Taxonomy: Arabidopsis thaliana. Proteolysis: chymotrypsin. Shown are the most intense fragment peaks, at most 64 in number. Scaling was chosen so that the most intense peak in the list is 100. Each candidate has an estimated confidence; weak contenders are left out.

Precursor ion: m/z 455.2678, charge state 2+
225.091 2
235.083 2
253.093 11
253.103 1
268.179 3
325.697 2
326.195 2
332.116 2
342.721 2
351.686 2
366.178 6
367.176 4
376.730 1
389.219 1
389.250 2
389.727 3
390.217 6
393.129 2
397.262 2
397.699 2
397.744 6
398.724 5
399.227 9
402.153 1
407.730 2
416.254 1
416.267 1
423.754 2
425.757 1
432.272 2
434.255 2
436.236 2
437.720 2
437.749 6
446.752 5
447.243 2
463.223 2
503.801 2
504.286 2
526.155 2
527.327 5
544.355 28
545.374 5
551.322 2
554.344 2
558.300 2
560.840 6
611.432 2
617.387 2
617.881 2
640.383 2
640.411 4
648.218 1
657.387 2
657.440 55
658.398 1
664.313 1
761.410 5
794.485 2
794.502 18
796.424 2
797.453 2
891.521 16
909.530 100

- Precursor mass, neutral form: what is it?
  The calculation (m/z − 1.00728) × 2 returns 908.521 Da.

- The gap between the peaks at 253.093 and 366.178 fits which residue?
  Gap 113.085: leucine or isoleucine (L/I), residue mass 113.084.

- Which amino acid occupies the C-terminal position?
  L/I, leucine or isoleucine.

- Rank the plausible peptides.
    DHIKRQL (confidence 0.99)

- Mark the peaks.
  235.083  b(2)-H2O
253.093  b(2)
325.697  b(5)^2
366.178  b(3)
389.727  b(6)^2
399.227  y(3)-NH3
416.267  y(3)
446.752  p-NH3^2
527.327  y(4)-NH3
544.355  y(4)
640.411  y(5)-NH3
657.440  y(5)
761.410  b(6)-NH3
794.502  y(6)
909.530  p